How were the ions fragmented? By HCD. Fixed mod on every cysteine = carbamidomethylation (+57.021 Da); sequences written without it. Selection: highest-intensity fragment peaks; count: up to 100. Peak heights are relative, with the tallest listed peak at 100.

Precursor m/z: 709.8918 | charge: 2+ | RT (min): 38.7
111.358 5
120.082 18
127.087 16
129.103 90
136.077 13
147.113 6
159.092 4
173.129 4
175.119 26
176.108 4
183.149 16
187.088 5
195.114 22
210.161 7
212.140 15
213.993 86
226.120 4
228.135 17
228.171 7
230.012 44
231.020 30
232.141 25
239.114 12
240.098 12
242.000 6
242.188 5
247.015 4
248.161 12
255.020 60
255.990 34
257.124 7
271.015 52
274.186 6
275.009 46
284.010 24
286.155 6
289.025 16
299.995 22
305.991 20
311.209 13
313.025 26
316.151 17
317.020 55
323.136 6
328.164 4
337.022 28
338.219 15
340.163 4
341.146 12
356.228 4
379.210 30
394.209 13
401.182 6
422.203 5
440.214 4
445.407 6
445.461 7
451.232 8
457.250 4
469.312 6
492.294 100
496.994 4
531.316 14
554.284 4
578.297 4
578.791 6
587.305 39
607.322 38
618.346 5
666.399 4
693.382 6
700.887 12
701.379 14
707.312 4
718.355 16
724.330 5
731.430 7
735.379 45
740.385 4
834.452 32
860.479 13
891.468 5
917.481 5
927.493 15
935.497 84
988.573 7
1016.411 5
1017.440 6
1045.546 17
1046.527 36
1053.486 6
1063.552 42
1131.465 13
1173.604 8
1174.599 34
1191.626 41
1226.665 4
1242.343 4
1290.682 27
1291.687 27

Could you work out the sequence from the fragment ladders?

The neutral mass calculated from the precursor m/z 709.8918 and charge 2+ is 1417.769 Da.

The y series goes from the C-terminus, and its starting value is water plus a proton (19.018):
y1 175.119: +156.101 = R
y2 232.141: +57.022 = G
y3 379.210: +147.069 = F
y4 492.294: +113.084 = L/I
y5 607.322: +115.028 = D
y6 735.379: +128.057 = Q
y7 834.452: +99.073 = V
y8 935.497: +101.045 = T
y9 1063.552: +128.055 = Q
y11 1290.682: +227.130 = a gap that could be A + R, or L/I + N, or Q + V
From the last y ion up to MH+: 128.09 = K

b series, N-terminal residue first, counted from a proton (1.007):
b2 228.171: +227.164 = a gap that could be K + V
b3 356.228: +128.057 = Q
b? 927.493: +571.265 = a gap (residues unknown)

Across the two ladders, b 228.171 to the complement of y 1290.682: 99.07 = V

The peptide that matches is KVQQTVQDLFGR, with a calculated mass of 1417.768 Da. The masses do not tell L from I, so that choice is not read from the ladders.

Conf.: 0.99
Fragment annotation: 175.12 [y_1] | 232.14 [y_2] | 379.21 [y_3] | 492.29 [y_4] | 607.32 [y_5] | 735.38 [y_6] | 834.45 [y_7] | 935.50 [y_8] | 1063.55 [y_9] | 1290.68 [y_11] | 228.17 [b_2] | 356.23 [b_3] | 927.49 [b_8] | 718.36 [y_6-17] | 917.48 [y_8-18] | 1045.55 [y_9-18] | 1046.53 [y_9-17] | 1173.60 [y_10-18] | 1174.60 [y_10-17] | 587.31 [y_10-18^2] | 210.16 [b_2-18] | 338.22 [b_3-18] | 666.40 [b_6-18] | 1226.67 [b_11-18] | 700.89 [precursor-18^2] | 701.38 [precursor-17^2] | 228.14 [int(VQ)] | 257.12 [int(QQ)] | 120.08 [imm F] | 1291.69 [y_11 13C]